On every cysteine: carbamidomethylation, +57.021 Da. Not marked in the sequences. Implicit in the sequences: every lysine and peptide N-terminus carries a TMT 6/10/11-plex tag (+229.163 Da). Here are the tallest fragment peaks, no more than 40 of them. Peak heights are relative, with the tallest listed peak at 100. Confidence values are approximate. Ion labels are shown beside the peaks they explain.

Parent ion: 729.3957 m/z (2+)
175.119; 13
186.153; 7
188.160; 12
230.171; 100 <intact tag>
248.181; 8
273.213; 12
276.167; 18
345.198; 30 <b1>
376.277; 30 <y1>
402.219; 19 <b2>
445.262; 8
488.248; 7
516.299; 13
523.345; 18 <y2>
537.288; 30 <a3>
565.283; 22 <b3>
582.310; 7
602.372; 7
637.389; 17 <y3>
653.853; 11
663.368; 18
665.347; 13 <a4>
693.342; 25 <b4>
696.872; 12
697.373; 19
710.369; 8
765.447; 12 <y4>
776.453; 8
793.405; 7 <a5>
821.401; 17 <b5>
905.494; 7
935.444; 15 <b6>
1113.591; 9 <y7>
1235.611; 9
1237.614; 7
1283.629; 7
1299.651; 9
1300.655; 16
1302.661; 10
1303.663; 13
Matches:
* DGYQQNFK - 0.99
Modifications: only the fixed ones | Elemental formula: C60[13C]8H102N14[15N]2O19 | Calculated mass: 1456.7716 Da | Error: +3.6 ppm | From protein: Caprin-1 (Caprin1, Q60865) | Protein positions: 666-673 | Protein's organism: Mus musculus | Residues the ladder does not order: none

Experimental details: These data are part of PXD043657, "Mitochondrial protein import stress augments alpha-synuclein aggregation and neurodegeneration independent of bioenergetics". The sample comes from Mus musculus. The sample: material: spinal cord, Triton X-100 insoluble fraction; extract: 0.5% Triton X-100 insoluble fraction. Proteins were subjected to digestion with trypsin. Tandem mass spectra were obtained on Orbitrap Fusion Lumos.